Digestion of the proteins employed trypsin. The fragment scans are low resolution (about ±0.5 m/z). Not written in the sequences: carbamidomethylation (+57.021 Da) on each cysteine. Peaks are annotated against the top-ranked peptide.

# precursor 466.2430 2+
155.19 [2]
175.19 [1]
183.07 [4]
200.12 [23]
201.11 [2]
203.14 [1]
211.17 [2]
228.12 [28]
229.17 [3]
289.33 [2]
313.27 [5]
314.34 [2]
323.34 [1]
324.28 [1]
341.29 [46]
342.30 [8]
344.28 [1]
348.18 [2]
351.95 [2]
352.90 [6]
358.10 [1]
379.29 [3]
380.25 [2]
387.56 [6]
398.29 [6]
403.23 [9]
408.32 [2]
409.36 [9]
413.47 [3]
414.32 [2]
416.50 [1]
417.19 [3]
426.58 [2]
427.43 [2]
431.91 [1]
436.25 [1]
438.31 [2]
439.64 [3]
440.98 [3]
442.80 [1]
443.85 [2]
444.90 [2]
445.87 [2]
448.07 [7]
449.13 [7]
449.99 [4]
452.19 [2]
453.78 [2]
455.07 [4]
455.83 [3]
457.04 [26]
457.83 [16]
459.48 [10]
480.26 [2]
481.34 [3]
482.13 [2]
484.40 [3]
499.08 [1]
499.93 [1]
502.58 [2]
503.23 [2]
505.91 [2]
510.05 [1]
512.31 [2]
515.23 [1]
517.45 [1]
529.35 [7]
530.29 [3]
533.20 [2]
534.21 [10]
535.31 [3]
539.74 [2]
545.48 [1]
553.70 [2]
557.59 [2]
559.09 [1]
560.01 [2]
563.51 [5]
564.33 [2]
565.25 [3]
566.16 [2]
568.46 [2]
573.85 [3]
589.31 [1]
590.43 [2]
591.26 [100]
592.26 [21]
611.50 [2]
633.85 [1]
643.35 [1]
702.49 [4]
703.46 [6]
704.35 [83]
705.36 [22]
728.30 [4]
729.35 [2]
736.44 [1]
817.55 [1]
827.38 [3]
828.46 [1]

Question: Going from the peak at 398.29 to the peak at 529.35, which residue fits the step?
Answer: With a residue mass of 131.04, methionine (M) matches the gap of 131.06.

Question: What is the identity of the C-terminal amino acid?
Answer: It is arginine (R).

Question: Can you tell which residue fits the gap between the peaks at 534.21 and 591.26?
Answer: Spacing 57.05 -> glycine (G), residue mass 57.02.

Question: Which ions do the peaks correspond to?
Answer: 200.12 a2 | 228.12 b2 | 313.27 a3 | 341.29 b3 | 398.29 b4 | 403.23 y3 | 409.36 y7++ | 457.04 parent-H2O++ | 512.31 b5-NH3 | 529.35 b5 | 530.29 b5 M+1 | 534.21 y4 | 535.31 y4 M+1 | 591.26 y5 | 592.26 y5 M+1 | 704.35 y6 | 705.36 y6 M+1

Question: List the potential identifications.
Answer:
1. NLLGMNNR (prob. 99%)